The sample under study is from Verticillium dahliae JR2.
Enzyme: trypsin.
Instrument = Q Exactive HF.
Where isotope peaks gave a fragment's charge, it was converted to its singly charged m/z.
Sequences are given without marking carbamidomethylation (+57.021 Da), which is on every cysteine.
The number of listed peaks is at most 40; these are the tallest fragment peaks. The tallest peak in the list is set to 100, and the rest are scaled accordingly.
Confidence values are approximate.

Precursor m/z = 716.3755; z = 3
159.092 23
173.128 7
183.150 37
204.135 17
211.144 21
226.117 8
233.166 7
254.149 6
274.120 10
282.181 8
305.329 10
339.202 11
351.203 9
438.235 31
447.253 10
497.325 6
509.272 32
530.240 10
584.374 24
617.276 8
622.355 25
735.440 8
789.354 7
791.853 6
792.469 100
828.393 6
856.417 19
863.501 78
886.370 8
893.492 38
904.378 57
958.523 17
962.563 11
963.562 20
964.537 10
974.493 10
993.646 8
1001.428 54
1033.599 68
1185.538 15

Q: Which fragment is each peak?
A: 204.135 y(2); 351.203 y(3); 438.235 y(4); 509.272 y(5); 622.355 y(6); 735.440 y(7); 792.469 y(8); 863.501 y(9); 962.563 y(10); 1033.599 y(11); 274.120 b(2); 530.240 b(4); 617.276 b(5); 789.354 b(7); 904.378 b(8); 1001.428 b(9); 1185.538 b(11); 886.370 b(8)-H2O; 183.150 int. PI-CO; 211.144 int. PI; 282.181 int. PIA

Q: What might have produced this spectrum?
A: LCQQSTADPIAVAGLIASFGK
Match probability: 99%

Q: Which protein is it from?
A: Signal recognition particle subunit SRP72 (BJF96_g9578, A0A2J8CPB0), residues 485 to 505.